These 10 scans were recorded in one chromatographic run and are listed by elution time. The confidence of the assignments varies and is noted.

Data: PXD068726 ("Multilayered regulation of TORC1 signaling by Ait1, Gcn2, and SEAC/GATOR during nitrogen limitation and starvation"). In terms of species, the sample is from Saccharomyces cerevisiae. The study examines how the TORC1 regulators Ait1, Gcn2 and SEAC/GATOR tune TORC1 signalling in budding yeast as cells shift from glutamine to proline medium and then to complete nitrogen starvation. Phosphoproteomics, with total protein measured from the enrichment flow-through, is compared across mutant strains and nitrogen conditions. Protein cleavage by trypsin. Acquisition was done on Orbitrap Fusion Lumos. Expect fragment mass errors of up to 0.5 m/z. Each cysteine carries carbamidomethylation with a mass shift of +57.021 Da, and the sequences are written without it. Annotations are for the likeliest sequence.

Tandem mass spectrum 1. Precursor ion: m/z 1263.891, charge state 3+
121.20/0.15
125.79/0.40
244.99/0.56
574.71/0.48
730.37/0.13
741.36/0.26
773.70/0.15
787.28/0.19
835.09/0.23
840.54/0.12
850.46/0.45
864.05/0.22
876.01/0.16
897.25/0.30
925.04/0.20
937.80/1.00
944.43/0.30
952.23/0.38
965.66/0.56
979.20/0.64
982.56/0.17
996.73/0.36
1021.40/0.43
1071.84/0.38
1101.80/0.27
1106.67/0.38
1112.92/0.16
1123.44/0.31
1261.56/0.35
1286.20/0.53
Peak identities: no assignments
Ranked matches: no confident match

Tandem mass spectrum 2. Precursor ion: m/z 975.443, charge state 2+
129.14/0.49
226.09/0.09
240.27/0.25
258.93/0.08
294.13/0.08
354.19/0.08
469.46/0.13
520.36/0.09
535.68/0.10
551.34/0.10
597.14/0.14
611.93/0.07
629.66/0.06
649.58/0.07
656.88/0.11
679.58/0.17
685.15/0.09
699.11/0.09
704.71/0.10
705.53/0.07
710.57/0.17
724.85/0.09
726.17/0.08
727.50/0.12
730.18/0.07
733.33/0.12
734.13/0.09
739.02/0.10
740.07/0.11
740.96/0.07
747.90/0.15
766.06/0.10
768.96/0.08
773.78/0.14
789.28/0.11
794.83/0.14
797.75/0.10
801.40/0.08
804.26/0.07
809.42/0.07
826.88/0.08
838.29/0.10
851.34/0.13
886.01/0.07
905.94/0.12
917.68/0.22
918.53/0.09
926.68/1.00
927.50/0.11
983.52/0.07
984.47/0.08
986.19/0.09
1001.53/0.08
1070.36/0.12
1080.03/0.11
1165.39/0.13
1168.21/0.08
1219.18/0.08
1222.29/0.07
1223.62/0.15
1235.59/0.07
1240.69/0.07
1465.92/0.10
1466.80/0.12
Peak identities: no assignments
Ranked matches: unknown

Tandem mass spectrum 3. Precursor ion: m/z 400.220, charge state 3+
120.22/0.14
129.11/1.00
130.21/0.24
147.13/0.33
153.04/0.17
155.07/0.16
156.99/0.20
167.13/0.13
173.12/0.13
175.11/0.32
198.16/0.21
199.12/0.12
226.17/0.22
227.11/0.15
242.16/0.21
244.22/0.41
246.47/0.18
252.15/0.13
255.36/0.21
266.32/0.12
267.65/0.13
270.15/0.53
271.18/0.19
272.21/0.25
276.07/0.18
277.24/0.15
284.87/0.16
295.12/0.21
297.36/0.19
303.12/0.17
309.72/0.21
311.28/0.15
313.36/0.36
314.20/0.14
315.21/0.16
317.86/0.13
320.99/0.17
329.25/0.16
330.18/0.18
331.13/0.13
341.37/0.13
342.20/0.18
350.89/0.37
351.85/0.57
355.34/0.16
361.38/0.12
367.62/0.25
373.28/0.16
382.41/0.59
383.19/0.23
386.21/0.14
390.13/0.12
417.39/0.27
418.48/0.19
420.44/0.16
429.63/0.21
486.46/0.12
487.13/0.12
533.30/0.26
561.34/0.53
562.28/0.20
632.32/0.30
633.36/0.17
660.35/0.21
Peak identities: immonium F (120.22), a1 or y1-H2O (129.11), y1 (147.13), y2-H2O (226.17), y2 (244.22), b2-H2O (252.15), b2 or y4^2+ (270.15), b9^3+ (351.85), p-H3PO4^3+ (367.62), b5 (561.34), b5 isotope (562.28), b6 (660.35)
Ranked matches:
  RIFSGVKS[+79.9663]PK | 0.70
  RIFS[+79.9663]GVKSPK | 0.15
Protein match: Protein SKG3 (SKG3, Q06315)

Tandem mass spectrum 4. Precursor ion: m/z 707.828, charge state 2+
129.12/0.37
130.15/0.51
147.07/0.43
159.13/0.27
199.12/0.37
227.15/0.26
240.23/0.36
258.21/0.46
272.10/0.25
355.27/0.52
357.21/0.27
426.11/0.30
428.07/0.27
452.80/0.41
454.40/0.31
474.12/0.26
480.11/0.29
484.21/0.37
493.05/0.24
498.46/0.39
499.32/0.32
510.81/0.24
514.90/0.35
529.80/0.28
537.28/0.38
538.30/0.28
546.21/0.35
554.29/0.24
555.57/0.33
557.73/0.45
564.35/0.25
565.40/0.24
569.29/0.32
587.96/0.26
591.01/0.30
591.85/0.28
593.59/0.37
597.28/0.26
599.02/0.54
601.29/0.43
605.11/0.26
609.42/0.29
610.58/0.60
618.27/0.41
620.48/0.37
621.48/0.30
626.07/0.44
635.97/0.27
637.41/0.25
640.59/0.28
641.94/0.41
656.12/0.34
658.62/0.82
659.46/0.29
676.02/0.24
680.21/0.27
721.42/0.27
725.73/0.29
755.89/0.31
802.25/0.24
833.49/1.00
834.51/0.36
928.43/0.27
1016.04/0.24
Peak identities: no assignments
Ranked matches: unknown

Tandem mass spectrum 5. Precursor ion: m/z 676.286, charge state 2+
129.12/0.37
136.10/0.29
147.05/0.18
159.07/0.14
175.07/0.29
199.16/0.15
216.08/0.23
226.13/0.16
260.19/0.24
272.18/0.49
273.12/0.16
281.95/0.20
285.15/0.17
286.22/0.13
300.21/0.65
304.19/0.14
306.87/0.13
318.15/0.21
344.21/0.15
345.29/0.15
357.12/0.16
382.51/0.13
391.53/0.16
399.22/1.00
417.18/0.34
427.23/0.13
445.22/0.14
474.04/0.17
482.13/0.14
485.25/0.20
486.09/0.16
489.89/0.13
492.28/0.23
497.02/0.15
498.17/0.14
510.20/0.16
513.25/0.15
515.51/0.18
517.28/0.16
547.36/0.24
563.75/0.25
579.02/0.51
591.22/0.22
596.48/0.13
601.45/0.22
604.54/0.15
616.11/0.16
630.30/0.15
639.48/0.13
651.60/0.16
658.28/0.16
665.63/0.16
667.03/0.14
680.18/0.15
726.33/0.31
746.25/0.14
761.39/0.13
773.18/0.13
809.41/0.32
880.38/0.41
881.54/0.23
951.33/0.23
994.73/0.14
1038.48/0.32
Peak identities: y1 (175.07), b2 (216.08), b3-H2O (285.15), y2 (304.19), b4-NH3 (357.12), a5 (417.18), b5-H2O (427.23), b5 (445.22), y8^2+ (489.89), y4 (492.28), y6 (726.33), b7 (773.18), y7-H3PO4 (809.41), y8-H3PO4 (880.38), y8-H3PO4 isotope (881.54), y10-H3PO4 (1038.48)
Ranked matches:
  TNSAAT[+79.9663]FSSTER | 0.95
Modifications: phosphorylation on T6; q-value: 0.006; Protein match: Phosphatase PSR1 (PSR1, Q07800); Order taken from the database: T1-N2, S3-A4, S9-T10

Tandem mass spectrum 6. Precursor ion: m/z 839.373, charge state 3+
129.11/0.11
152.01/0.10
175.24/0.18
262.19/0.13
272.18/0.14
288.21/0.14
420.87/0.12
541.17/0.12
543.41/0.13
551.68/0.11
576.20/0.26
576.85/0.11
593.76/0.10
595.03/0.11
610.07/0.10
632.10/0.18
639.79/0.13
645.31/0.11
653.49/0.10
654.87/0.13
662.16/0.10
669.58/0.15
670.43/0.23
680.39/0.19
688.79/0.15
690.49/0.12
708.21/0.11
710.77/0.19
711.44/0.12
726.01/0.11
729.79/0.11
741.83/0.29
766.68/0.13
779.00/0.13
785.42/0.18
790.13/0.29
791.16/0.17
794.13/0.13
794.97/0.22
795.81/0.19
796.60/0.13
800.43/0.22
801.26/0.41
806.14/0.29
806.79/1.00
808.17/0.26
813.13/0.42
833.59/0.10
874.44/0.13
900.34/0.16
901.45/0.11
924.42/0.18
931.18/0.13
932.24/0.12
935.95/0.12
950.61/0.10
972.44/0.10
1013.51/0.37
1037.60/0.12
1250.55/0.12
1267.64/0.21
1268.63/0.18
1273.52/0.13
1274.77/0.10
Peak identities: no assignments
Ranked matches: unknown

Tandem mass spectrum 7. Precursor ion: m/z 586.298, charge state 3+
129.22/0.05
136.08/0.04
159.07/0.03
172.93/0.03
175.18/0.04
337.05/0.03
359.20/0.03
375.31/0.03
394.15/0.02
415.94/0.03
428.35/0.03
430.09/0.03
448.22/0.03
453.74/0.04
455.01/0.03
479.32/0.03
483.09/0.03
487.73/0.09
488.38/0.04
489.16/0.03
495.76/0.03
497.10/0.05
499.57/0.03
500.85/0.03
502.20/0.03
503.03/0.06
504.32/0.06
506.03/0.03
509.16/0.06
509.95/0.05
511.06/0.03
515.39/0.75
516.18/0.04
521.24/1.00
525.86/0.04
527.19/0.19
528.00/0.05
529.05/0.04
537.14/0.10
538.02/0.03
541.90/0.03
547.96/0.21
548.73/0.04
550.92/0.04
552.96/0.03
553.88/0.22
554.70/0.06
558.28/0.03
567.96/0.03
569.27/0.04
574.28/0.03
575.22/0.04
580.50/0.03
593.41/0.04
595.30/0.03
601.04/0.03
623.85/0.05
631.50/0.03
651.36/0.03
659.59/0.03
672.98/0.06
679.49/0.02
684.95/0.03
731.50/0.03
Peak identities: no assignments
Ranked matches: unassigned

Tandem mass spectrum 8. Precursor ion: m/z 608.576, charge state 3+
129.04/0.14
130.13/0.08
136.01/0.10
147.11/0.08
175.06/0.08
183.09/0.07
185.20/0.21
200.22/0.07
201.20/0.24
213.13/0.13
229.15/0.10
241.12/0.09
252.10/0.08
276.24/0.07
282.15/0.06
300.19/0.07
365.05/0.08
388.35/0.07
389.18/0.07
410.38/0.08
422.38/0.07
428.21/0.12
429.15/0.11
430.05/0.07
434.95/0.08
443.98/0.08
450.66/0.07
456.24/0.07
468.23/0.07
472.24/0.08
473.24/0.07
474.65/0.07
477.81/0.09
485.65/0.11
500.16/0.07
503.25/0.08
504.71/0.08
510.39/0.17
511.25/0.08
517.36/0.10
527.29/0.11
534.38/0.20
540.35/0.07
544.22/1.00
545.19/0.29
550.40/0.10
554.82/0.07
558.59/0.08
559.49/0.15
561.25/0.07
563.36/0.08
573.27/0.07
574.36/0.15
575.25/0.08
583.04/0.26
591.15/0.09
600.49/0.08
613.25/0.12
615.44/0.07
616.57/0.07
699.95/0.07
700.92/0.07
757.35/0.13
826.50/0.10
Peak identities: no assignments
Ranked matches: unassigned

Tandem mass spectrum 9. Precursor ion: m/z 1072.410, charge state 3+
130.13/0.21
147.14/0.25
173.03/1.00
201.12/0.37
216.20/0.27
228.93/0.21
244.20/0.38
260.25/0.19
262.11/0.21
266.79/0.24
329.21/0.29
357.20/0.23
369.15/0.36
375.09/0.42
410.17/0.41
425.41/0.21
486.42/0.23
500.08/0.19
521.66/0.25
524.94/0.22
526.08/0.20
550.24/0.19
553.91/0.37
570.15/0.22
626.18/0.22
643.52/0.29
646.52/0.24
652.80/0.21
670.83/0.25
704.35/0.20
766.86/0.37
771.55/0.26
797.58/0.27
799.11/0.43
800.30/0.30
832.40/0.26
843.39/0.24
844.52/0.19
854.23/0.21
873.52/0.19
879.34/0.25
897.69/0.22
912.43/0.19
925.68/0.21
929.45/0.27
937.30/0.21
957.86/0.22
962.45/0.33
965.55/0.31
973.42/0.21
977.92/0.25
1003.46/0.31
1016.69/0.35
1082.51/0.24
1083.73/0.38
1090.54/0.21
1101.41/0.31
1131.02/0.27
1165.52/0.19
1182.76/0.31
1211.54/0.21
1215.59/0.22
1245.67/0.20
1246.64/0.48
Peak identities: no assignments
Ranked matches: not identified

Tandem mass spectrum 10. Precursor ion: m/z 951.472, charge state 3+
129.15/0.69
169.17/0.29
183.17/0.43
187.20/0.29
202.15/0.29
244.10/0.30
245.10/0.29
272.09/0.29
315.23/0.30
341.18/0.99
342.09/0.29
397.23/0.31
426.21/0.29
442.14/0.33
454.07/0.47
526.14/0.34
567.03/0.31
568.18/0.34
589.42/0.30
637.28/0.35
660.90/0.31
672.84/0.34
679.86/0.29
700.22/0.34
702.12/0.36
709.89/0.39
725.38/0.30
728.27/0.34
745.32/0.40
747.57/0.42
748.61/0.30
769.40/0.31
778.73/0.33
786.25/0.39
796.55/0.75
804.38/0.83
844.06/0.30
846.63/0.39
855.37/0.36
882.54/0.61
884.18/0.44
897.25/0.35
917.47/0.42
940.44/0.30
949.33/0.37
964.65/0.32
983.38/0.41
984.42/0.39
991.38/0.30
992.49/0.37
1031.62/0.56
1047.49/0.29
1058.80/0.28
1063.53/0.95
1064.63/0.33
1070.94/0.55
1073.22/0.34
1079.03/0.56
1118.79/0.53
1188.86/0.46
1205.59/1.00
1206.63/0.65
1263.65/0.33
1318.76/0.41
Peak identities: b3 (397.23), y6 (747.57), b7-H3PO4 (769.40), y7 (804.38), b8-H3PO4 (882.54), y8 (917.47), y9 (1031.62), y11 (1205.59), y11 isotope (1206.63), y12 (1318.76)
Ranked matches:
  T[+79.9663]NTNRLSITPQDIISSNIGENELSR | 0.75
  TNTNRLS[+79.9663]ITPQDIISSNIGENELSR | 0.10
  TNTNRLSIT[+79.9663]PQDIISSNIGENELSR | 0.05
Protein match: Serine/threonine-protein kinase YPK3 (YPK3, P38070)